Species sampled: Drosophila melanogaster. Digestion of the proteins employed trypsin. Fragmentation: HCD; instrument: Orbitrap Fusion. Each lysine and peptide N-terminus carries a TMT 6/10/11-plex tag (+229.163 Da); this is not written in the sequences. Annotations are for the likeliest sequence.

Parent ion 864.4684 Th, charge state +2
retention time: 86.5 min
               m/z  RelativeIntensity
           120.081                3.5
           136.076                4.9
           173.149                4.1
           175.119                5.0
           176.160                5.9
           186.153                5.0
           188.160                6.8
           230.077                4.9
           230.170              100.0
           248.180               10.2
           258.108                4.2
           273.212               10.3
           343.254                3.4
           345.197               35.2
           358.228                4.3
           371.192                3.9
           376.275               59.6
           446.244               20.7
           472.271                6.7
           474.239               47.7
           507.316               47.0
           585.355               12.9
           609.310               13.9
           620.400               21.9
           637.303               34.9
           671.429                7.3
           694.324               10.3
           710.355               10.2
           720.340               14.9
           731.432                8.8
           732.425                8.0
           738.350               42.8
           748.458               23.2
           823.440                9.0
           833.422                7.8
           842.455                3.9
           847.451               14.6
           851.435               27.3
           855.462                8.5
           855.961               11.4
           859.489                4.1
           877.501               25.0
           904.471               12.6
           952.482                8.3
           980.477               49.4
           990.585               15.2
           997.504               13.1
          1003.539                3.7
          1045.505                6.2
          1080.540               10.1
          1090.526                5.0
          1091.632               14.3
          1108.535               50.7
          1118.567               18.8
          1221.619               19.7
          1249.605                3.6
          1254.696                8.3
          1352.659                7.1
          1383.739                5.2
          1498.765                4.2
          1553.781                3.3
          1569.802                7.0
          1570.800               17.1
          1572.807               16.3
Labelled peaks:
- y1+, 376.275
- y2+, 507.316
- y3+, 620.400
- y4+, 748.458
- y5+, 877.501
- y6+, 990.585
- y7+, 1091.632
- y8+, 1254.696
- y9+, 1383.739
- b1+, 345.197
- b2+, 474.239
- b3+, 637.303
- b4+, 738.350
- b5+, 851.435
- b6+, 980.477
- b7+, 1108.535
- b8+, 1221.619
- b9+, 1352.659
- y4-NH3+, 731.432
- y5-H2O+, 859.489
- b4-H2O+, 720.340
- b5-H2O+, 833.422
- b7-H2O+, 1090.526
- a2+, 446.244
- a3+, 609.310
- a4+, 710.355
- a5+, 823.440
- a6+, 952.482
- a7+, 1080.540
- prec-H2O++, 855.462
- prec-NH3++, 855.961
- int(EQ), 258.108
- int(LEQ), 371.192
- Y immonium, 136.076
- cleaved tag, 230.170
Best candidate: DEYTLEQIMK
Reliability: almost certain, 99%
Also possible: none found
Mods: only the fixed ones
Monoisotopic mass: 1726.9217 Da
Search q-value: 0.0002
Observed mass: 1726.922 Da
Order not shown by the fragments: none